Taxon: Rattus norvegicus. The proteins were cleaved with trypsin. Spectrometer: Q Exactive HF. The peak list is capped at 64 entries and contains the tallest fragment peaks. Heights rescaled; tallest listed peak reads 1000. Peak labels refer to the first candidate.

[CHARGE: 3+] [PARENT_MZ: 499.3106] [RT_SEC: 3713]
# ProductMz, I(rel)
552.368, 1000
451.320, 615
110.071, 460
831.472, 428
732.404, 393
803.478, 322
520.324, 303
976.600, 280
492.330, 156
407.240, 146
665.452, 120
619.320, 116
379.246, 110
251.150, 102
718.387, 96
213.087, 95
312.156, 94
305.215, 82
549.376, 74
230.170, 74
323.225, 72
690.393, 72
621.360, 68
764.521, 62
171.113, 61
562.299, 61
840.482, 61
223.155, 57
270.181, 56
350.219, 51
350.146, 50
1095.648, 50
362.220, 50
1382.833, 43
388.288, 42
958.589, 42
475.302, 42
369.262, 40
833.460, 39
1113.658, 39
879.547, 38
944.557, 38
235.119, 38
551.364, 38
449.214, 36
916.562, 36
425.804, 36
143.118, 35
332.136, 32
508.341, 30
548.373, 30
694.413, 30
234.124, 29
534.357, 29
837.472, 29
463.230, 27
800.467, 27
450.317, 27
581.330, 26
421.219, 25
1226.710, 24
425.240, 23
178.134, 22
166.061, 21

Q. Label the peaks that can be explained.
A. 451.320 y1+ +K(tmtpro), 552.368 y2+ +T, 665.452 y3+ +I, 764.521 y4+ +V, 879.547 y5+ +D, 976.600 y6+ +P, 1113.658 y7+ +H, 1382.833 y10+ +GVL, 171.113 b2+ +LG, 270.181 b3+ +V, 520.324 b5+ +LH, 732.404 b7+ +PD, 831.472 b8+ +V, 944.557 b9+ +I, 534.357 y2-H2O+, 958.589 y6-H2O+, 1095.648 y7-H2O+, 143.118 a2+, 492.330 a5+, 803.478 a8+, 916.562 a9+, 213.087 internal PD, 223.155 internal LH-CO, 235.119 internal HP, 251.150 internal LH, 312.156 internal PDV, 350.146 internal HPD, 350.219 internal VLH, 407.240 internal GVLH, 425.240 internal PDVI, 449.214 internal HPDV, 463.230 internal LHPD, 110.071 immonium H, 305.215 tag ion

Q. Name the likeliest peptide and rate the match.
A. LGVLHPDVITK(tmtpro)
P(correct): 99%

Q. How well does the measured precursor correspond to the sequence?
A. Calculated m/z 499.3104 implies an error of +0.3 ppm.